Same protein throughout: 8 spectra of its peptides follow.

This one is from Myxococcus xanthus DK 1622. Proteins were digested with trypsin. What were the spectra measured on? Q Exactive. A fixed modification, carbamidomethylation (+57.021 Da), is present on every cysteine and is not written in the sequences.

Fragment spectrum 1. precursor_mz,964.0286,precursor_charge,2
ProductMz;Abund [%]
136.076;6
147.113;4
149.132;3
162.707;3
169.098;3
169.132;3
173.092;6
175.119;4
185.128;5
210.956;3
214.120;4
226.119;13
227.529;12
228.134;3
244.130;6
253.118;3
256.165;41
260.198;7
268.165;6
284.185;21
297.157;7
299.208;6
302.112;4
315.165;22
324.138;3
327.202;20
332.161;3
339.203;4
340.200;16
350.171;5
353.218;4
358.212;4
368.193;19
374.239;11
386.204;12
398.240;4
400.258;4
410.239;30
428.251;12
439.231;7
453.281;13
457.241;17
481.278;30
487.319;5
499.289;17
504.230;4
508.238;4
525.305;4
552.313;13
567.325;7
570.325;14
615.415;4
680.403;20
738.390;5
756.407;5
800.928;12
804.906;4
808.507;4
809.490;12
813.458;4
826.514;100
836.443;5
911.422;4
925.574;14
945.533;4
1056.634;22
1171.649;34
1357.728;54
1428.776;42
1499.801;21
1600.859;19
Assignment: AAIATAAWDMVPNKLNLK 0.99
Assigned peaks: y1 = 147.113 | y2 = 260.198 | y3 = 374.239 | y4 = 487.319 | y5 = 615.415 | y7 = 826.514 | y8 = 925.574 | y9 = 1056.634 | y10 = 1171.649 | y11 = 1357.728 | y12 = 1428.776 | y13 = 1499.801 | y14 = 1600.859 | y14^2 = 800.928 | y15^2 = 836.443 | b3 = 256.165 | b4 = 327.202 | b5 = 428.251 | b6 = 499.289 | b7 = 570.325 | b8 = 756.407 | y7-NH3 = 809.490 | b5-H2O = 410.239 | b6-H2O = 481.278 | b7-H2O = 552.313 | b8-H2O = 738.390 | a4 = 299.208 | a5 = 400.258 | int. AT = 173.092 | int. AI = 185.128 | int. ATA-H2O = 226.119 | int. LN = 228.134 | int. ATA = 244.130 | int. WD = 302.112 | int. ATAA = 315.165 | int. PNK = 340.200 | int. PNKL = 453.281 | int. PNKLN = 567.325

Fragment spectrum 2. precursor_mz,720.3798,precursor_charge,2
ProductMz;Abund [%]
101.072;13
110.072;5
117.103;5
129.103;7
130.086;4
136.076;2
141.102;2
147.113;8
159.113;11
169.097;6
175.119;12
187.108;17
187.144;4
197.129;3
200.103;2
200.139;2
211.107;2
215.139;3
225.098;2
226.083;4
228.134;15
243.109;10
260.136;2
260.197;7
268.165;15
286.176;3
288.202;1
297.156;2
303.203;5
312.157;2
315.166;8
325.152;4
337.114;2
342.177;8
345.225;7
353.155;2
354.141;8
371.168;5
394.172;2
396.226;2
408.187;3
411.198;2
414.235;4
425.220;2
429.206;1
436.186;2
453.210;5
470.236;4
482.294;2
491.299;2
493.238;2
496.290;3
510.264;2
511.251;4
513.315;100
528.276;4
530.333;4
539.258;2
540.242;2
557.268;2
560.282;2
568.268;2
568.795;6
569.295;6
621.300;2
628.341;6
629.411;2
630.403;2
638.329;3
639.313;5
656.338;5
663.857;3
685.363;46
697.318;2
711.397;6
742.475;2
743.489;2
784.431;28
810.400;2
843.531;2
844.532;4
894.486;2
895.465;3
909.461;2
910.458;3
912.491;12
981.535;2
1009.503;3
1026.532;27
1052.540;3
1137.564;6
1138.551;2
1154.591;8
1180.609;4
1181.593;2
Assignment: VSVQNQVGDPAGLR 0.90
Assigned peaks: y1 = 175.119 | y2 = 288.202 | y3 = 345.225 | y5 = 513.315 | y6 = 628.341 | y7 = 685.363 | y8 = 784.431 | y9 = 912.491 | y10 = 1026.532 | y11 = 1154.591 | b2 = 187.108 | b3 = 286.176 | b4 = 414.235 | b5 = 528.276 | b6 = 656.338 | y5-NH3 = 496.290 | y9-H2O = 894.486 | y9-NH3 = 895.465 | y10-NH3 = 1009.503 | y11-NH3 = 1137.564 | y11-H2O^2 = 568.795 | b2-H2O = 169.097 | b3-H2O = 268.165 | b4-H2O = 396.226 | b5-H2O = 510.264 | b5-NH3 = 511.251 | b6-H2O = 638.329 | b6-NH3 = 639.313 | a2 = 159.113 | int. VQ-CO = 200.139 | int. VQ = 228.134 | int. QN = 243.109 | int. SVQ-H2O = 297.156 | int. SVQ = 315.166 | int. VQN = 342.177 | int. QNQ = 371.168 | int. SVQN = 429.206 | int. VQNQ = 470.236 | imm Q = 101.072 | y11-H2O^2 13C = 569.295
Likely also present: LTEDHTLVAAQLK (2+), giving y1 = 147.113 | b2 = 215.139 | y2 = 260.197 | y5 = 530.333 | b6 = 697.318 | b7 = 810.400 | y8 = 843.531

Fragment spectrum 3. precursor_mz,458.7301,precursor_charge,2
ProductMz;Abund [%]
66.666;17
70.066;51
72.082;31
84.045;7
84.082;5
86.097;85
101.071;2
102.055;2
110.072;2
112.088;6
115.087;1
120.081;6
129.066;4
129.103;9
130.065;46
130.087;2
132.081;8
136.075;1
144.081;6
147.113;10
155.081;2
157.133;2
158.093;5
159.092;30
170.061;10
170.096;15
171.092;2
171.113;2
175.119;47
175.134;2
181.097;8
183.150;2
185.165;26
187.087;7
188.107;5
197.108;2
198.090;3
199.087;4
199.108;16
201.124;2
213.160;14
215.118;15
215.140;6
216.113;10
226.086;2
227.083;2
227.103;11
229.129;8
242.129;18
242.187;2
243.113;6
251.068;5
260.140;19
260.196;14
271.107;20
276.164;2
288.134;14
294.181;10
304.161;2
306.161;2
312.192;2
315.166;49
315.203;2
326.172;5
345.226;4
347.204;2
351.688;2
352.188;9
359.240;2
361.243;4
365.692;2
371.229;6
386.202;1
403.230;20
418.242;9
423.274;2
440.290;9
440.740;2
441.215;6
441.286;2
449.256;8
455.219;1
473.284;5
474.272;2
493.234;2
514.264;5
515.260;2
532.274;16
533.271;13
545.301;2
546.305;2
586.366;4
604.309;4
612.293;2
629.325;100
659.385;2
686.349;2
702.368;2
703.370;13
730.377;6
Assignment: WTPEVER 0.99
Assigned peaks: y1 = 175.119 | y2 = 304.161 | y3 = 403.230 | y4 = 532.274 | y5 = 629.325 | y5^2 = 315.166 | y6 = 730.377 | y6^2 = 365.692 | b2 = 288.134 | y1-NH3 = 158.093 | y3-NH3 = 386.202 | y4-H2O = 514.264 | y5-NH3 = 612.293 | y5-H2O^2 = 306.161 | a2 = 260.140 | int. PEV = 326.172 | imm P = 70.066 | imm V = 72.082 | imm E-H2O = 84.045 | imm E = 102.055 | imm R-NH3 = 112.088 | imm W = 159.092

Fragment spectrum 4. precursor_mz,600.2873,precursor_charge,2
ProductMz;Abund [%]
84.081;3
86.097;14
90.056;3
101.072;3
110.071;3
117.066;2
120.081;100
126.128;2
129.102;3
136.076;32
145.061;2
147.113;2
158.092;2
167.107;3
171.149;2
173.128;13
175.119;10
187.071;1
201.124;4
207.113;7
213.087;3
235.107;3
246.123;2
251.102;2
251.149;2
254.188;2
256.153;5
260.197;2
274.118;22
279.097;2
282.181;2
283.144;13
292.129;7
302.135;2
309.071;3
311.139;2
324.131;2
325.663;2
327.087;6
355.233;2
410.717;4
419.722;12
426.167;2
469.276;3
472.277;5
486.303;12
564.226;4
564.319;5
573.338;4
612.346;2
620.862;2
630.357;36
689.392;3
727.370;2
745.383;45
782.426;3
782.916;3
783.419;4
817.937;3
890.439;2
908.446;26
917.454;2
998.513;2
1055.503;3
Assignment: GSFYDGSPTIR 0.99
Assigned peaks: y1 = 175.119 | y4 = 486.303 | y5 = 573.338 | y6 = 630.357 | y7 = 745.383 | y8 = 908.446 | b2 = 145.061 | b3 = 292.129 | y1-NH3 = 158.092 | y4-NH3 = 469.276 | y6-H2O = 612.346 | y7-H2O = 727.370 | y8-H2O = 890.439 | b3-H2O = 274.118 | a2 = 117.066 | int. SF-CO = 207.113 | int. SF = 235.107 | int. YD-CO = 251.102 | int. YD = 279.097 | int. FY-CO = 283.144 | int. FY = 311.139 | int. FYD = 426.167 | imm L/I = 86.097 | imm F = 120.081 | imm Y = 136.076

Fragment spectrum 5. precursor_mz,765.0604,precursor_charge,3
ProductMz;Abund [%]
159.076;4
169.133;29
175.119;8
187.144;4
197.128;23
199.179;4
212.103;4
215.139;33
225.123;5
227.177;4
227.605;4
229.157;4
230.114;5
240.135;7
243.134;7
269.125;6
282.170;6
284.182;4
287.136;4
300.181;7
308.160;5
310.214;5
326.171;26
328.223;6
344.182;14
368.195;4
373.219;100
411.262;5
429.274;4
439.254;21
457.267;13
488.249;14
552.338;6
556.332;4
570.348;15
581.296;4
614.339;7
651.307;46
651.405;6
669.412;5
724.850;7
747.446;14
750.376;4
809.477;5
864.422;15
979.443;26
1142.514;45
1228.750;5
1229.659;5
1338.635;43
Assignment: ELTLLVGTQPVYDNVYDPTR 0.99
Assigned peaks: y1 = 175.119 | y3 = 373.219 | y4 = 488.249 | y5 = 651.307 | y6 = 750.376 | y7 = 864.422 | y8 = 979.443 | y9 = 1142.514 | y11 = 1338.635 | b2 = 243.134 | b3 = 344.182 | b4 = 457.267 | b5 = 570.348 | b6 = 669.412 | y12-H2O^2 = 724.850 | b2-H2O = 225.123 | b3-H2O = 326.171 | b4-H2O = 439.254 | b5-H2O = 552.338 | b6-H2O = 651.405 | b8-H2O = 809.477 | a2 = 215.139 | a4 = 429.274 | int. GT = 159.076 | int. PV-CO = 169.133 | int. PV = 197.128 | int. LL-CO = 199.179 | int. TQ-H2O = 212.103 | int. LL = 227.177 | int. TQ = 230.114 | int. GTQ-H2O = 269.125 | int. GTQ = 287.136 | int. LTL-H2O = 310.214 | int. LTL = 328.223

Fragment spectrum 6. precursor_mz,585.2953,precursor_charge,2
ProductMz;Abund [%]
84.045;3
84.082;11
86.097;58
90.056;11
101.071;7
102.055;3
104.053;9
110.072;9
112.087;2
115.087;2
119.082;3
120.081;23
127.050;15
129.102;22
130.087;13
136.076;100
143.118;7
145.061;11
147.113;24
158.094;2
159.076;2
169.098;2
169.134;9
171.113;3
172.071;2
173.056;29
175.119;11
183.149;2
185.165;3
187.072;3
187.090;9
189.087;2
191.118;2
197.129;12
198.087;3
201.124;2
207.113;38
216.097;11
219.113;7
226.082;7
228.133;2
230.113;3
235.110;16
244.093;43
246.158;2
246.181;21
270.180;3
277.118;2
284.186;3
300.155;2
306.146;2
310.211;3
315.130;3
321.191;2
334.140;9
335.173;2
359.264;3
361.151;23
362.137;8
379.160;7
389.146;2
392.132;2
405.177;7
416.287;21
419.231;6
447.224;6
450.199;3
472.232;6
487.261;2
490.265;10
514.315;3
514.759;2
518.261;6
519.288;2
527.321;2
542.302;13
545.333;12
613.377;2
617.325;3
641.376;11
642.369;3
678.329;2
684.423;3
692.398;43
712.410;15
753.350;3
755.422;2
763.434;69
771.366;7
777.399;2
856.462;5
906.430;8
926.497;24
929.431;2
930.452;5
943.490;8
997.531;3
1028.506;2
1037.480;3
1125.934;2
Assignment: GDAYAFEGLVK 0.99
Assigned peaks: y1 = 147.113 | y2 = 246.181 | y3 = 359.264 | y4 = 416.287 | y5 = 545.333 | y6 = 692.398 | y7 = 763.434 | y8 = 926.497 | y9 = 997.531 | b2 = 173.056 | b3 = 244.093 | y1-H2O = 129.102 | y1-NH3 = 130.087 | y5-H2O = 527.321 | y9-H2O^2 = 490.265 | b3-H2O = 226.082 | b4-H2O = 389.146 | a2 = 145.061 | a3 = 216.097 | int. GL-CO = 143.118 | int. DA-CO = 159.076 | int. GL = 171.113 | int. DA = 187.072 | int. AF-CO = 191.118 | int. AF = 219.113 | int. GLV = 270.180 | int. FE = 277.118 | int. EGL = 300.155 | int. AYA = 306.146 | int. FEG = 334.140 | int. AFEG = 405.177 | int. FEGL = 447.224 | imm E-H2O = 84.045 | imm K-NH3 = 84.082 | imm L/I = 86.097 | imm E = 102.055 | imm F = 120.081 | imm Y = 136.076
Likely also present: RNSALVAVSTGLLHGMK (3+), giving y3 = 335.173 | y4 = 472.232 | b5 = 542.302 | b6 = 641.376 | b7 = 712.410 | y7 = 755.422

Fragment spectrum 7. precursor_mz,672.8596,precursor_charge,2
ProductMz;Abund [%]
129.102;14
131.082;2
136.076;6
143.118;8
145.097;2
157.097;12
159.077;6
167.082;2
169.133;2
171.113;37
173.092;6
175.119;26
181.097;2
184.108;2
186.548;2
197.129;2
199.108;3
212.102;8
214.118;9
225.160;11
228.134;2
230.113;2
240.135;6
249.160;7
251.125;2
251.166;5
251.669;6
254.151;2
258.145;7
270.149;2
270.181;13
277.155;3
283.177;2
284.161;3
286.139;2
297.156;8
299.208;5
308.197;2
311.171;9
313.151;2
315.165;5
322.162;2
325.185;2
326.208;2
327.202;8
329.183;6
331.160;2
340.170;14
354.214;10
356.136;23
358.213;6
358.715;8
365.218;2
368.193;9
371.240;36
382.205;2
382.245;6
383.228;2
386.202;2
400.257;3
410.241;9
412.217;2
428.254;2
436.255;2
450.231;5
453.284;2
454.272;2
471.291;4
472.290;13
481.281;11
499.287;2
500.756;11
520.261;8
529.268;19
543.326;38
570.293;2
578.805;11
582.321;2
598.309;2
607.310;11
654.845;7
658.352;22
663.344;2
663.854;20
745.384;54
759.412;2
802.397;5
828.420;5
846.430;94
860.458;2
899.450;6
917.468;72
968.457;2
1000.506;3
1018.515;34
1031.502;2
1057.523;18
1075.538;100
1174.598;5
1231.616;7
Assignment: LGVGTATSDATPVR 0.99
Assigned peaks: y1 = 175.119 | y3 = 371.240 | y4 = 472.290 | y5 = 543.326 | y6 = 658.352 | y7 = 745.384 | y8 = 846.430 | y9 = 917.468 | y10 = 1018.515 | y11 = 1075.538 | y12 = 1174.598 | y13 = 1231.616 | b2 = 171.113 | b3 = 270.181 | b4 = 327.202 | b5 = 428.254 | b6 = 499.287 | b9 = 802.397 | y3-NH3 = 354.214 | y8-H2O = 828.420 | y9-H2O = 899.450 | y9-H2O^2 = 450.231 | y10-H2O = 1000.506 | y10-H2O^2 = 500.756 | y11-H2O = 1057.523 | y11-H2O^2 = 529.268 | y12-H2O^2 = 578.805 | y13-H2O^2 = 607.310 | b5-H2O = 410.241 | b6-H2O = 481.281 | b7-H2O = 582.321 | a2 = 143.118 | a4 = 299.208 | a5 = 400.257 | a6 = 471.291 | prec-H2O^2 = 663.854 | int. GV-CO = 129.102 | int. GT-CO = 131.082 | int. TA-CO = 145.097 | int. GV = 157.097 | int. GT = 159.077 | int. PV-CO = 169.133 | int. TA = 173.092 | int. TP-H2O = 181.097 | int. PV = 197.129 | int. TP = 199.108 | int. GTA-H2O = 212.102 | int. GVG = 214.118 | int. GTA = 230.113 | int. VGT-H2O = 240.135 | int. VGT = 258.145 | int. GVGT = 315.165 | int. VGTA = 329.183 | int. GTAT = 331.160

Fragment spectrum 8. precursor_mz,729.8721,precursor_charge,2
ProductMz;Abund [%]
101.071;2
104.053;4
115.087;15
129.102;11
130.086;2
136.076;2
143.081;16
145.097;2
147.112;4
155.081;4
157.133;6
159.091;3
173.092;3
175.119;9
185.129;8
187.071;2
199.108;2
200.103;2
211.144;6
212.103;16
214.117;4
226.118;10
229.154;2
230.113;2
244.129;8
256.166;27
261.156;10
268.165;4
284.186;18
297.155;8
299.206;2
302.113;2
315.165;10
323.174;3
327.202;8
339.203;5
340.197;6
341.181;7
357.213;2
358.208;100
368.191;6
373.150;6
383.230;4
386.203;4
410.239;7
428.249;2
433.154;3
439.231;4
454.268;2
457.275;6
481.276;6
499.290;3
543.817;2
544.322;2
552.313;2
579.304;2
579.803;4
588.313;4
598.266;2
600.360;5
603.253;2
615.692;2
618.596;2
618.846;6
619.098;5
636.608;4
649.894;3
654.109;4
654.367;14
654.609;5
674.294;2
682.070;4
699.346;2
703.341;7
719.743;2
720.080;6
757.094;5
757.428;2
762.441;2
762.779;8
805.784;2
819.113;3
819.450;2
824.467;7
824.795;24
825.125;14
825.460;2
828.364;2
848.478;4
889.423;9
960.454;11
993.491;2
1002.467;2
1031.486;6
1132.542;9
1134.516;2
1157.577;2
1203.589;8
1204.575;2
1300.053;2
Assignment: AAIATAAWDMVPNK 0.99
Assigned peaks: y1 = 147.112 | y2 = 261.156 | y3 = 358.208 | y4 = 457.275 | y5 = 588.313 | y6 = 703.341 | y7 = 889.423 | y8 = 960.454 | y9 = 1031.486 | y10 = 1132.542 | y11 = 1203.589 | b2 = 143.081 | b3 = 256.166 | b4 = 327.202 | b5 = 428.249 | b6 = 499.290 | b10 = 1002.467 | y1-H2O = 129.102 | y1-NH3 = 130.086 | y2-NH3 = 244.129 | y3-H2O = 340.197 | y3-NH3 = 341.181 | b5-H2O = 410.239 | b6-H2O = 481.276 | b7-H2O = 552.313 | a2 = 115.087 | a4 = 299.206 | int. AT-CO = 145.097 | int. AT-H2O = 155.081 | int. AI-CO = 157.133 | int. AT = 173.092 | int. AI = 185.129 | int. PN = 212.103 | int. WD = 302.113 | int. ATAA = 315.165 | int. AIAT = 357.213 | int. AWD = 373.150 | int. WDM = 433.154 | imm M = 104.053 | imm W = 159.091

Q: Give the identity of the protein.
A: Alginate export domain-containing protein (MXAN_0219, Q1DFS2).

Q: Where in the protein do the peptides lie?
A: VSVQNQVGDPAGLR (126-139), ELTLLVGTQPVYDNVYDPTR (235-254), GDAYAFEGLVK (342-352), AAIATAAWDMVPNK (513-526), AAIATAAWDMVPNKLNLK (513-530), LGVGTATSDATPVR (531-544), WTPEVER (545-551), GSFYDGSPTIR (583-593).

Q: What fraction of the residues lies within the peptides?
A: 95 of its 608 residues (16%).